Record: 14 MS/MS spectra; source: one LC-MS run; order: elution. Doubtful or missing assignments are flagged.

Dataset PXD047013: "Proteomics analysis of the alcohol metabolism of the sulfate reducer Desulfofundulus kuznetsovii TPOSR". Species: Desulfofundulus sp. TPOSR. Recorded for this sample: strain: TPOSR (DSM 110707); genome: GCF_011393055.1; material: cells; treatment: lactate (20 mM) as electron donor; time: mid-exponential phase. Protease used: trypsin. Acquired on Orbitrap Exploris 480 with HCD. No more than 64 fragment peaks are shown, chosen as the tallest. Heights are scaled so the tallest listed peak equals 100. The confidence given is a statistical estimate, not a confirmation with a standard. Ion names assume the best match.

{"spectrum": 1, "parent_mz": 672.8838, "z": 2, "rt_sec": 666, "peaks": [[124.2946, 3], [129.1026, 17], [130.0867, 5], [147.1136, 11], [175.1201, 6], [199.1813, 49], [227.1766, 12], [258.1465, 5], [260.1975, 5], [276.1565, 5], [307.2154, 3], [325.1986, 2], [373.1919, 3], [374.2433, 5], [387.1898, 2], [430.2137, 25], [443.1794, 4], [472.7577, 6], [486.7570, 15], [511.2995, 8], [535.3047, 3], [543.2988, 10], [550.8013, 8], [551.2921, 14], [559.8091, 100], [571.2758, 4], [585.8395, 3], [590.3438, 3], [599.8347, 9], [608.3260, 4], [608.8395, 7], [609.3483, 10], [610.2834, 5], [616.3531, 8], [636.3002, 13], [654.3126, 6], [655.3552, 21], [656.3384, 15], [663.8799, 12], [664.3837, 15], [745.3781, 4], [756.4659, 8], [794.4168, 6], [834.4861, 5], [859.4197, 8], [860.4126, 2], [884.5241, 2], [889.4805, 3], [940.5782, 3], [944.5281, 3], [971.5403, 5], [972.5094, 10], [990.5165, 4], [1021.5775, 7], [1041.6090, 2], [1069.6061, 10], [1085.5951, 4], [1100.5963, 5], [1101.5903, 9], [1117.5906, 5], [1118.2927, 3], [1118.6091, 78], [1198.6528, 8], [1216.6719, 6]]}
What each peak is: {"y1": 147.11, "y2": 276.16, "y8": 889.48, "y10": 1117.59, "y11": 1216.67, "y11^2": 608.84, "b9": 940.58, "b10": 1069.61, "b10^2": 535.30, "b11": 1198.65, "b11^2": 599.83, "y1-18": 129.10, "y1-17": 130.09, "y2-18": 258.15, "y3-18": 387.19, "a10": 1041.61, "precursor-18^2": 663.88, "precursor-18^2 isotope": 664.38}
ID: KVIDRISGAEEK
Probability correct: 0.90
Calculated mass: 1343.7409 Da
Observed mass: 1343.753 Da

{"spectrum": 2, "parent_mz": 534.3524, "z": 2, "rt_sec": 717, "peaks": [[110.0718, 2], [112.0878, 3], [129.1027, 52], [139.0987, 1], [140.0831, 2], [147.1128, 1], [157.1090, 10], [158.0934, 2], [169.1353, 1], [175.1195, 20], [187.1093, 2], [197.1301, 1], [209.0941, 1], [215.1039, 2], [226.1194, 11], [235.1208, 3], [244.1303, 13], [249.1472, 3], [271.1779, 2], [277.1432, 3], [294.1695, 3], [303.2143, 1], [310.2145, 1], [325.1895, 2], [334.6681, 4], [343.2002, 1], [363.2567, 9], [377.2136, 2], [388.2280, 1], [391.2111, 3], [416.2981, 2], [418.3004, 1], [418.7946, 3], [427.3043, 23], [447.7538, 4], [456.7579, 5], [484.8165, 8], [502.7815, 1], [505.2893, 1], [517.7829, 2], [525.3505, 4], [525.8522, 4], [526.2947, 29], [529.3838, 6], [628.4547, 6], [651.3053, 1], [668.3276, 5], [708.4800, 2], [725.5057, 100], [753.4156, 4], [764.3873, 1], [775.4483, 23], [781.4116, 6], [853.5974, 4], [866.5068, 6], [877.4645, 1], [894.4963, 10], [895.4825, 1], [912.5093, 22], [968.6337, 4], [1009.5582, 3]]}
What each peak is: {"y1": 175.12, "y2": 303.21, "y3": 416.30, "y4": 529.38, "y5": 628.45, "y6": 725.51, "y6^2": 363.26, "y7": 853.60, "y7^2": 427.30, "y8": 968.63, "y8^2": 484.82, "b2": 215.10, "b3": 343.20, "y1-18": 157.11, "y1-17": 158.09, "y6-17": 708.48, "y7-17^2": 418.79, "b3-18": 325.19, "a2": 187.11, "precursor-18^2": 525.35, "int. PV-28": 169.14, "int. PV": 197.13, "int. DK": 244.13, "int. PVL": 310.21, "imm. R-17": 112.09, "precursor-18^2 isotope": 525.85}
ID: VDKPVLLKR
Probability correct: 0.99
Calculated mass: 1066.6863 Da
Observed mass: 1066.690 Da

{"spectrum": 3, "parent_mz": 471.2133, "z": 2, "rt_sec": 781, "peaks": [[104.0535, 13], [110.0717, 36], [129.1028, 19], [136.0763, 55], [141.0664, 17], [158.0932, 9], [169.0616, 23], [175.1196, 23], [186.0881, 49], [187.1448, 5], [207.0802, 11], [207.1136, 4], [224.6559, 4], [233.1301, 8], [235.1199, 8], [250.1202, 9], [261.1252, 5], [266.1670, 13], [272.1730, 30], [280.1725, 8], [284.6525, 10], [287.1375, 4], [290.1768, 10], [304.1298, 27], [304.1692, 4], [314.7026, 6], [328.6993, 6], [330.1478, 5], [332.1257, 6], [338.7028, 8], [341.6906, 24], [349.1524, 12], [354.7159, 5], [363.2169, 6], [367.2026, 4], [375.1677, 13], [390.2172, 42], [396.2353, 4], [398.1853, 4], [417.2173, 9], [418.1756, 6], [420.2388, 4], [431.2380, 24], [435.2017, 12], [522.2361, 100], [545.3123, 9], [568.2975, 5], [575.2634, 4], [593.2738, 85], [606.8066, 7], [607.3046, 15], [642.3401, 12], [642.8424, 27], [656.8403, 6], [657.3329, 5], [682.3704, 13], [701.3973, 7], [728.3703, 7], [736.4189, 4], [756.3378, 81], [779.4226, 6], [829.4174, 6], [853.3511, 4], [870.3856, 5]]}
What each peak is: {"y1": 175.12, "y3": 435.20, "y4": 522.24, "y5": 593.27, "y6": 756.34, "y7": 870.39, "b2": 186.09, "b3": 349.15, "y2-17": 287.14, "y3-17": 418.18, "y5-18": 575.26, "y7-17": 853.35, "b2-17": 169.06, "b3-17": 332.13, "a2": 158.09, "imm. M": 104.05, "imm. Y": 136.08}
ID: ANYASMER
Probability correct: 0.99
Calculated mass: 940.4073 Da
Observed mass: 940.412 Da

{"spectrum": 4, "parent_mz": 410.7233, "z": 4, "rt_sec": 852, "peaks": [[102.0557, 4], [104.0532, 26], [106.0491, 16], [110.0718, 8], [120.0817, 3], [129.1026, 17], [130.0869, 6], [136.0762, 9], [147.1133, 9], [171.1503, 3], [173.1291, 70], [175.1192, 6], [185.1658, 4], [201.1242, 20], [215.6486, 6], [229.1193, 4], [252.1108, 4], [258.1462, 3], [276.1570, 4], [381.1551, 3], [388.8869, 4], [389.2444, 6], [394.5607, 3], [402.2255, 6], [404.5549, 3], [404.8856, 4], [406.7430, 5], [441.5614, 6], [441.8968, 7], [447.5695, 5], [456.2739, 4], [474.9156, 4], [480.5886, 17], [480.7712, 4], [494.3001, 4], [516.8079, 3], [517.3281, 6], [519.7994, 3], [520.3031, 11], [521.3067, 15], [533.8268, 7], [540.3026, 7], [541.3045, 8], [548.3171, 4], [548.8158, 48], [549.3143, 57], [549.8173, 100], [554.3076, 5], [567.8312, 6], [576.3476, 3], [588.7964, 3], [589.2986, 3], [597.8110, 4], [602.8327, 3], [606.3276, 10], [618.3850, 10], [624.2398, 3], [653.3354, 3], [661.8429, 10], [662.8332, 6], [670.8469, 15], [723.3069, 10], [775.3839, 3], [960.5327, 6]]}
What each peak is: {"y1": 147.11, "y2": 276.16, "y3": 389.24, "y4": 517.33, "y5": 618.39, "y9": 960.53, "y9^2": 480.77, "y11^2": 606.33, "y11^3": 404.55, "y12^2": 670.85, "y12^3": 447.57, "y13^3": 480.59, "b2": 201.12, "y1-18": 129.10, "y1-17": 130.09, "y2-18": 258.15, "y10-18^2": 540.30, "y11-17^2": 597.81, "y12-18^2": 661.84, "a2": 173.13, "int. HGG": 252.11, "int. ENH": 381.16, "imm. E": 102.06, "imm. H": 110.07, "y11^3 isotope": 404.89}
ID: SLVENHGGEVTKLEK
Probability correct: 0.99
Calculated mass: 1638.8577 Da
Observed mass: 1638.864 Da

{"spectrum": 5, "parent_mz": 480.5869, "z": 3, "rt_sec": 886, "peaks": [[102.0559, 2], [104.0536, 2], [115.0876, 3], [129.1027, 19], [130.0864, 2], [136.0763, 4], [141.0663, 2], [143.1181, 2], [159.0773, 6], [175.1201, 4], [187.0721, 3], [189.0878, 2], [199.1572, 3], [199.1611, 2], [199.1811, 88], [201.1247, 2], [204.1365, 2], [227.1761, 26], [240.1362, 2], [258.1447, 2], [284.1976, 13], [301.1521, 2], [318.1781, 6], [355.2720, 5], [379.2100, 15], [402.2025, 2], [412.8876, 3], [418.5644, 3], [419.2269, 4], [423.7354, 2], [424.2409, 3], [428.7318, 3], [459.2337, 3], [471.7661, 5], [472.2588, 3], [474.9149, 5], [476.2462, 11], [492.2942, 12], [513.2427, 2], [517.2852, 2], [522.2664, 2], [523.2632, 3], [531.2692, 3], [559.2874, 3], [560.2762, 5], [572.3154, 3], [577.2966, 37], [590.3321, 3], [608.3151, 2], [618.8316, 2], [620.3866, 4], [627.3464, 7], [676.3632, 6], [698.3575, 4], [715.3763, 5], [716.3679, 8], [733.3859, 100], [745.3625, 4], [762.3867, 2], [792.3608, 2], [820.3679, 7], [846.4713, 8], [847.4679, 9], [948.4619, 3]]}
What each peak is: {"y1": 175.12, "y3": 379.21, "y4": 492.29, "y5": 620.39, "y10^2": 627.35, "y10^3": 418.56, "b2": 187.07, "b7": 820.37, "b8": 948.46, "b9^2": 531.27, "y10-17^2": 618.83, "b9-18^2": 522.27, "a2": 159.08, "precursor-17^3": 474.91, "imm. E": 102.06, "imm. Y": 136.08}
ID: GEYREGQKIFGR
Probability correct: 0.90
Calculated mass: 1438.7317 Da
Observed mass: 1438.739 Da

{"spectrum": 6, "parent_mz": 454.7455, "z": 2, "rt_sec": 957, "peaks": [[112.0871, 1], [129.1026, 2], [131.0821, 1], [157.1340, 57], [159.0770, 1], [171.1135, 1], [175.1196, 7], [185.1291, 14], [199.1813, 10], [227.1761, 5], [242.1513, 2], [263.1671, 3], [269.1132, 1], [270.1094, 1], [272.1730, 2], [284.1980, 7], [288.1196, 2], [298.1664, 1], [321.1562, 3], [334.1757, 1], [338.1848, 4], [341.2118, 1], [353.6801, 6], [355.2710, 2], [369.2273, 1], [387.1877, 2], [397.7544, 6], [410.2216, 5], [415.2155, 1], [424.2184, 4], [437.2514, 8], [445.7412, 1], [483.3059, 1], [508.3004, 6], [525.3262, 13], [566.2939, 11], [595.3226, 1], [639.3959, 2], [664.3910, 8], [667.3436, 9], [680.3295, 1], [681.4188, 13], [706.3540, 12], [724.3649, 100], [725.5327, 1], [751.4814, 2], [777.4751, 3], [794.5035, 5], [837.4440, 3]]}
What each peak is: {"y1": 175.12, "y2": 338.18, "y3": 437.25, "y4": 566.29, "y5": 667.34, "y5^2": 334.18, "y6": 724.36, "y7": 837.44, "b2": 185.13, "b3": 242.15, "y2-17": 321.16, "y6-18": 706.35, "y6-18^2": 353.68, "y7-18^2": 410.22, "a2": 157.13, "precursor-18^2": 445.74, "int. GT-28": 131.08, "int. GT": 159.08, "int. LG": 171.11, "int. GTE-18": 270.11, "int. GTE": 288.12, "int. GTEV": 387.19, "imm. R-17": 112.09}
ID: ALGTEVYR
Probability correct: 0.99
Calculated mass: 907.4763 Da
Observed mass: 907.476 Da
Likely interfering peptide: ILGVPRPR [z=2] - b2 227.18, y2 272.17, b3 284.20, y4 525.33, y6 681.42, y7 794.50

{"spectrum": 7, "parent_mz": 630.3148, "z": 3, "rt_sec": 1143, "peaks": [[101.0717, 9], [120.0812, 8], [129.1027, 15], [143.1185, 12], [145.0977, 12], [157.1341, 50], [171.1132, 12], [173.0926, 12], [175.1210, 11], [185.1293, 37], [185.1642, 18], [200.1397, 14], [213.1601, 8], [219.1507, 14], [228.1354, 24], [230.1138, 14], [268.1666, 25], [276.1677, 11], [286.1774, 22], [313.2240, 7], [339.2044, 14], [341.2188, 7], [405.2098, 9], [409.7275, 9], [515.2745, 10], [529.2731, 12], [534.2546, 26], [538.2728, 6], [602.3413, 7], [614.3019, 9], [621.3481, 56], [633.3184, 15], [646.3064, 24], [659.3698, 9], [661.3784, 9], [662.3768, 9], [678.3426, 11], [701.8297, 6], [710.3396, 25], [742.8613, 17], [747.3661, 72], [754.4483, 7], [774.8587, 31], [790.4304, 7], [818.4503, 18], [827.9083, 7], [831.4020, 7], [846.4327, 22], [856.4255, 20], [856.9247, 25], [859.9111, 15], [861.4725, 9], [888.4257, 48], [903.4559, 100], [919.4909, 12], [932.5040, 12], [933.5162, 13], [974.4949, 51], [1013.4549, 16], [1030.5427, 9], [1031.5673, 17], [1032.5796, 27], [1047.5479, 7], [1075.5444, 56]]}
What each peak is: {"y1": 175.12, "y11^2": 646.31, "y12^2": 710.34, "y13^2": 774.86, "y14^2": 831.40, "y15^2": 859.91, "y16^2": 888.43, "b2": 171.11, "b3": 228.14, "b4": 341.22, "y12-64^2": 678.34, "y12-17^2": 701.83, "y13-64^2": 742.86, "y15-64^2": 827.91, "y16-64^2": 856.43, "a2": 143.12, "a3": 200.14, "a4": 313.22, "imm. Q": 101.07, "y16-64^2 isotope": 856.92}
ID: IGGLEQGQEELAGRM(ox)ER
Probability correct: 0.90
Calculated mass: 1887.9109 Da
Observed mass: 1887.923 Da

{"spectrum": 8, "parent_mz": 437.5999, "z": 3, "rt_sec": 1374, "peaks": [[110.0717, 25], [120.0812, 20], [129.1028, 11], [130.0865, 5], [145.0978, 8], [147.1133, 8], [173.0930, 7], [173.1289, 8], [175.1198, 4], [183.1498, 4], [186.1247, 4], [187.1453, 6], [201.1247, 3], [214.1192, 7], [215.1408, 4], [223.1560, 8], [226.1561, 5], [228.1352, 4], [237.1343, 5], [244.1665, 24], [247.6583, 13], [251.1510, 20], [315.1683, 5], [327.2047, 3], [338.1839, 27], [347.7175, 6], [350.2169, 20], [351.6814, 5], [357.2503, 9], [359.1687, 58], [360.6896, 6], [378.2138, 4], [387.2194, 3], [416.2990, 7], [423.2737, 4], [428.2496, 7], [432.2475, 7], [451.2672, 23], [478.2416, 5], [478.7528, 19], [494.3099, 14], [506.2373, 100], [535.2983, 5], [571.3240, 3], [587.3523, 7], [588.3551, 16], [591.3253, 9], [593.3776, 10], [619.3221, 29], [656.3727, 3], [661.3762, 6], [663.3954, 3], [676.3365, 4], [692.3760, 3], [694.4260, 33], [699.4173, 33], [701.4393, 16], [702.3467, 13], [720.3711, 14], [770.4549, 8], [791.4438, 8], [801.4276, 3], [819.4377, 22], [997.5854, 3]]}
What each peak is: {"y1": 147.11, "y3": 416.30, "y6": 699.42, "y6^2": 350.22, "y7": 770.45, "y9": 997.59, "b2": 215.14, "b4": 428.25, "y1-18": 129.10, "y1-17": 130.09, "a2": 187.15}
ID: ITVNLAPADLRK
Probability correct: 0.90
Calculated mass: 1309.7718 Da
Observed mass: 1309.778 Da
Likely interfering peptide: RSDFITVHLPK [z=3] - y2 244.17, y3 357.25, b3 359.17, y4 494.31, b4 506.24, y5 593.38, b5 619.32, y6 694.43, b6 720.37, b7 819.44

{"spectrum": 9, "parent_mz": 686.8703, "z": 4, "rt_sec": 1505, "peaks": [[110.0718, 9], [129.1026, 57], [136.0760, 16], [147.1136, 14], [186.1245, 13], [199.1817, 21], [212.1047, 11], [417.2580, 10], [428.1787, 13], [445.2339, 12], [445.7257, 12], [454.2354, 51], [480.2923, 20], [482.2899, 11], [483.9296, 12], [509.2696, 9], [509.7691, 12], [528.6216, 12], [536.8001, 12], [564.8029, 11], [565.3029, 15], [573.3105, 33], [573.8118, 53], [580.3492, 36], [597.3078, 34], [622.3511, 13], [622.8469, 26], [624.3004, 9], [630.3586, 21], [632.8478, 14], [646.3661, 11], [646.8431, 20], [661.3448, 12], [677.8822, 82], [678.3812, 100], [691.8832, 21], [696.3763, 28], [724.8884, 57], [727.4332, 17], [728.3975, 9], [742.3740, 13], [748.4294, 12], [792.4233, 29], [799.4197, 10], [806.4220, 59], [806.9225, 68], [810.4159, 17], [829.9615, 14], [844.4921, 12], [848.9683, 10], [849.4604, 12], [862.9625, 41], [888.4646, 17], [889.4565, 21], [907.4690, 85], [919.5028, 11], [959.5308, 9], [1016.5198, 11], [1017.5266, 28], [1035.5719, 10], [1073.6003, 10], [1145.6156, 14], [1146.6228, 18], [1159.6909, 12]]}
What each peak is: {"y1": 147.11, "y4": 480.29, "y6": 696.38, "y7": 810.42, "y8": 907.47, "y8^2": 454.24, "b11^2": 597.31, "b12^2": 646.84, "b14^2": 724.89, "b15^2": 806.42, "b16^2": 862.96, "b17^2": 919.50, "y1-18": 129.10, "y8-18": 889.46, "y8-18^2": 445.23, "y8-17^2": 445.73, "b18-17^2": 959.53, "int. PNTD": 428.18, "int. PNTDPV": 624.30, "imm. H": 110.07, "imm. Y": 136.08, "b15^2 isotope": 806.92}
ID: KLVSYHEAGHAVVGYLLPNTDPVHK
Probability correct: 0.90
Calculated mass: 2743.4446 Da
Observed mass: 2743.452 Da

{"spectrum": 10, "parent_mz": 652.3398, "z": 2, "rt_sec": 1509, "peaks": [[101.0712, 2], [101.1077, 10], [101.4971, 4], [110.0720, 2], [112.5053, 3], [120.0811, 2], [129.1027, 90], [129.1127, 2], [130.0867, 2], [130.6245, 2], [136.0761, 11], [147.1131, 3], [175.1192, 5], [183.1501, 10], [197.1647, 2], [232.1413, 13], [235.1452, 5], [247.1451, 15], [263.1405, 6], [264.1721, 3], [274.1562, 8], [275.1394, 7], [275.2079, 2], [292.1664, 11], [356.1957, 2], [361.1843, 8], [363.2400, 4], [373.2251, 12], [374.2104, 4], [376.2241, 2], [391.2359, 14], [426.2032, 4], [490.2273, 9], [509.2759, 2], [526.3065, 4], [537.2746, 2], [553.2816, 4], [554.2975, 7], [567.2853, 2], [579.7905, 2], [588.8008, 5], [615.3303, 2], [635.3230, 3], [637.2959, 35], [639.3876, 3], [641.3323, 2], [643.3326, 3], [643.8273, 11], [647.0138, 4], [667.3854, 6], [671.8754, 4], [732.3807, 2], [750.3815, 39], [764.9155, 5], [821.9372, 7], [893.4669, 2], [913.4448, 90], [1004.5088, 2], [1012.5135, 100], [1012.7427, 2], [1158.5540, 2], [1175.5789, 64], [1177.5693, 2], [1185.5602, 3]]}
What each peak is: {"y1": 175.12, "y2": 232.14, "y3": 361.18, "y4": 490.23, "y5": 637.30, "y6": 750.38, "y7": 913.44, "y8": 1012.51, "y9": 1175.58, "b2": 292.17, "b3": 391.24, "b4": 554.30, "b5": 667.39, "y9-17": 1158.55, "b2-18": 274.16, "b2-17": 275.14, "b3-18": 373.23, "b3-17": 374.21, "b4-17": 537.27, "a1": 101.11, "a2": 264.17, "a3": 363.24, "a4": 526.31, "a5": 639.39, "precursor-18^2": 643.33, "precursor-17^2": 643.83, "int. YV-28": 235.15, "int. YV": 263.14, "int. VYL": 376.22, "int. YVY": 426.20, "imm. F": 120.08, "imm. R": 129.11, "imm. Y": 136.08}
ID: KYVYLFEEGR
Probability correct: 0.99
Calculated mass: 1302.6608 Da
Observed mass: 1302.665 Da

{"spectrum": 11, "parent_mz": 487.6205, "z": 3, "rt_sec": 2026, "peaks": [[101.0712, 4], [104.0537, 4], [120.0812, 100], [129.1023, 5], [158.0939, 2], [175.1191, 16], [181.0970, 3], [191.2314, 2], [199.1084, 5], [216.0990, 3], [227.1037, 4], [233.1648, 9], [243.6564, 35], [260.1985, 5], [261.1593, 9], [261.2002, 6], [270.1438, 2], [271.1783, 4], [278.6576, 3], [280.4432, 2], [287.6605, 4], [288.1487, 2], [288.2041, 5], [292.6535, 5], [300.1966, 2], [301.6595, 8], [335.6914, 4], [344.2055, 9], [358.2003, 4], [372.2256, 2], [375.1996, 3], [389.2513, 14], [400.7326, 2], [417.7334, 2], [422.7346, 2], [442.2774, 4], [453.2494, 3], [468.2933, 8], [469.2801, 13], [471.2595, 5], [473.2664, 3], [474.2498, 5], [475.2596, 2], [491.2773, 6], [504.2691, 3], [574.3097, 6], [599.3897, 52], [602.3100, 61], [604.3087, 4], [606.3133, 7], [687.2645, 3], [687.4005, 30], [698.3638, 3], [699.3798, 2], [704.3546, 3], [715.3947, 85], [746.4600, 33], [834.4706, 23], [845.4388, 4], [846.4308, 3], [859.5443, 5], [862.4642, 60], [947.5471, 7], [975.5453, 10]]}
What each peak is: {"y1": 175.12, "y2": 288.20, "y3": 389.25, "y4^2": 243.66, "y5": 599.39, "y5^2": 300.20, "y6": 746.46, "y7": 859.54, "b2": 288.15, "b4": 474.25, "b5": 602.31, "b5^2": 301.66, "b6": 715.39, "b6^2": 358.20, "b7": 862.46, "b8": 975.55, "y1-17": 158.09, "y2-17": 271.18, "y3-17": 372.23, "y4-18": 468.29, "y4-17": 469.28, "b5-18^2": 292.65, "b6-17": 698.36, "b7-17": 845.44, "b7-18^2": 422.73, "a6": 687.40, "a7": 834.47, "a8": 947.55, "int. PT-18": 181.10, "int. PT": 199.11, "int. SQ": 216.10, "int. LF-28": 233.16, "int. LF": 261.16, "imm. Q": 101.07, "imm. M": 104.05, "imm. F": 120.08}
ID: MRVSQLFLPTLR
Probability correct: 0.99
Calculated mass: 1459.8333 Da
Observed mass: 1459.840 Da

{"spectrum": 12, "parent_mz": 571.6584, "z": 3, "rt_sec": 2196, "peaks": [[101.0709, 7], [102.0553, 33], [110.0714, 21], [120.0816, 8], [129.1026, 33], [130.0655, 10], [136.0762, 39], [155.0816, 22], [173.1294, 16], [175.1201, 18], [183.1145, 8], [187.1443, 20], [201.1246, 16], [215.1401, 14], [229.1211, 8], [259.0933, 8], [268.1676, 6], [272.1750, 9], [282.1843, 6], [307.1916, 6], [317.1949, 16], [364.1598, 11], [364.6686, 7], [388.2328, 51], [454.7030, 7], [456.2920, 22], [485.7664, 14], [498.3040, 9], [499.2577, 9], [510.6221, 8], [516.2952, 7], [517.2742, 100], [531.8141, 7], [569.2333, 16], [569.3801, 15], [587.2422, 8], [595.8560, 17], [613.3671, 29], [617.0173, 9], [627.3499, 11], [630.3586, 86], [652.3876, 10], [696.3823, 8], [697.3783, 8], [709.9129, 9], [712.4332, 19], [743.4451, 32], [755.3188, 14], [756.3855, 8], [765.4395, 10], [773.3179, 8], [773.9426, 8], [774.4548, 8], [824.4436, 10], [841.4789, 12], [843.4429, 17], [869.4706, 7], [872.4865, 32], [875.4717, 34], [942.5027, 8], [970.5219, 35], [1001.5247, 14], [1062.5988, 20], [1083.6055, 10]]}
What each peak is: {"y1": 175.12, "y3": 317.19, "y4": 388.23, "y5": 517.27, "y6": 630.36, "y7": 743.45, "y8": 872.49, "y9": 1001.52, "b2": 215.14, "b6": 613.37, "b6^2": 307.19, "b7": 712.43, "b8": 841.48, "b9": 970.52, "b9^2": 485.77, "b10": 1083.61, "y5-18": 499.26, "b8-17": 824.44, "a2": 187.14, "int. VE-28": 201.12, "int. VE": 229.12, "int. EE": 259.09, "imm. Q": 101.07, "imm. E": 102.06}
ID: TLKAAQVEELLEAAAR
Probability correct: 0.99
Calculated mass: 1711.9468 Da
Observed mass: 1711.953 Da

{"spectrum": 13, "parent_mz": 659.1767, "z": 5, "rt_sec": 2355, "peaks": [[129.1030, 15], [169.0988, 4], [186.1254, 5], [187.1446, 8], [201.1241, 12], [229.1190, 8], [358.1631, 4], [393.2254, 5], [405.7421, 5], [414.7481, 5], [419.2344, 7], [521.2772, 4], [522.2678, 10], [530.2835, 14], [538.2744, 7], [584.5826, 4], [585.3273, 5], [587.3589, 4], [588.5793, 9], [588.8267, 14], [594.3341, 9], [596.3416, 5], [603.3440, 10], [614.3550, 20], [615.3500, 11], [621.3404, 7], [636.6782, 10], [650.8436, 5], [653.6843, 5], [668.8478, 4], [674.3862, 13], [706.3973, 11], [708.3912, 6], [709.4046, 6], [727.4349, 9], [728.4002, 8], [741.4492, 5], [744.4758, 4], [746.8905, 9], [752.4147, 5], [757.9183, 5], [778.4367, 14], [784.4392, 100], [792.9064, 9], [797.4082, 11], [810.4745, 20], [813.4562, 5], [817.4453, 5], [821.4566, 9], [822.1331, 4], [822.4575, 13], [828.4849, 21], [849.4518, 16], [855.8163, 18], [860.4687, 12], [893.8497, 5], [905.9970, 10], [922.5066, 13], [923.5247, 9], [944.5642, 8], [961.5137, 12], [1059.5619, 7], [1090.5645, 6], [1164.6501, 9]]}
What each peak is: {"y3": 393.23, "y4": 522.27, "y5": 621.34, "y7": 821.46, "y8": 922.51, "y9": 1059.56, "y9^2": 530.28, "y10^2": 594.33, "y12^2": 708.39, "y13^2": 757.92, "y20^3": 784.44, "y21^3": 822.13, "y22^3": 855.82, "b2": 186.13, "b6": 614.36, "b7": 727.43, "b8": 828.48, "b8^2": 414.75, "y9-18^2": 521.28, "y10-18^2": 585.33, "b2-17": 169.10, "b6-18": 596.34, "b8-18": 810.47, "b8-18^2": 405.74, "int. SI": 201.12, "int. PNDRLL": 709.40}
ID: GKVDTLITIPNDRLLQVIDKHTSIVEAFR
Probability correct: 0.99
Calculated mass: 3290.8351 Da
Observed mass: 3290.847 Da
Likely interfering peptide: DLETWSELVAR [z=2] - b2 229.12, b3 358.16, y5 587.36, y6 674.39, y7 860.47, y8 961.51, y9 1090.56

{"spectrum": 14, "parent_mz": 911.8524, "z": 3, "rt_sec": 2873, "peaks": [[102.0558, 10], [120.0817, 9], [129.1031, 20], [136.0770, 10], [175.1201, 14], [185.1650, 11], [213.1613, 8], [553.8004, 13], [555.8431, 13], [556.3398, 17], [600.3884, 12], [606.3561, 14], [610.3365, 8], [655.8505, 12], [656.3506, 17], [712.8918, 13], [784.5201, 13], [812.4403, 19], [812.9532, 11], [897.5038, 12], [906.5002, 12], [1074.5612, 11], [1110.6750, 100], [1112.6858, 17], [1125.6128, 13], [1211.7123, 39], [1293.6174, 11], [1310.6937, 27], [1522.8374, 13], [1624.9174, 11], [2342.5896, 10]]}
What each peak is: {"y1": 175.12, "y6": 600.39, "y8": 784.52, "y12": 1110.68, "y12^2": 555.84, "y13": 1211.71, "y13^2": 606.36, "b12": 1310.69, "b12^2": 655.85, "b14": 1522.84, "b15^2": 812.44, "b10-18^2": 553.80, "int. LV-28": 185.17, "int. LV": 213.16, "imm. E": 102.06, "imm. F": 120.08, "y12^2 isotope": 556.34, "b12^2 isotope": 656.35}
ID: GFPIRPVEVEGELVTPTGAAIVAALAR
Probability correct: 0.60
Observed mass: 2732.535 Da